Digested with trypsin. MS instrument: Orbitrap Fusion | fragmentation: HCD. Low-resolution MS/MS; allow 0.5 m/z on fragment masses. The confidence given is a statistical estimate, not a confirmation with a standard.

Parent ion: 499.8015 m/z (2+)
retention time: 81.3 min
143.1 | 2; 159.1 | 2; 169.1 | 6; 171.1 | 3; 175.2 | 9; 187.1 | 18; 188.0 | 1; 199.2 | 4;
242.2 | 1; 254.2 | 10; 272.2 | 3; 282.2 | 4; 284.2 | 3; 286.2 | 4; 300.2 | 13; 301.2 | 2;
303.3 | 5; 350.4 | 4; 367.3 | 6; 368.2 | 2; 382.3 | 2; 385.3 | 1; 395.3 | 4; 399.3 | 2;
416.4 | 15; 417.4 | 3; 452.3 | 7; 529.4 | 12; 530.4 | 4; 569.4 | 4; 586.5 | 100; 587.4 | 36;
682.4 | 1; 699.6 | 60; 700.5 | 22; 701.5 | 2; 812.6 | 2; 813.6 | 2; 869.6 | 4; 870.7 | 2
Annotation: y5 586.5; y6 699.6; y5 13C 587.4; y6 13C 700.5; b2 187.1; y3 416.4; b3 300.2; y4 529.4; y1 175.2; b5-H2O 452.3; b2-H2O 169.1; y2 303.3; b3-H2O 282.2; y6++ 350.4; y5-NH3 569.4; y4 13C 530.4; y8 869.6; y2-NH3 286.2; b4-H2O 395.3; y3 13C 417.4; a3 272.2; y3-NH3 399.3; y7 812.6; y8 13C 870.7
Plausible peptides:
1. EGIIGLLQR (firm)
Formula: C44H79N13O13; Monoisotopic mass: 997.5920 Da; Mass error: -3.6 ppm; Bonds covered: 8 of 8; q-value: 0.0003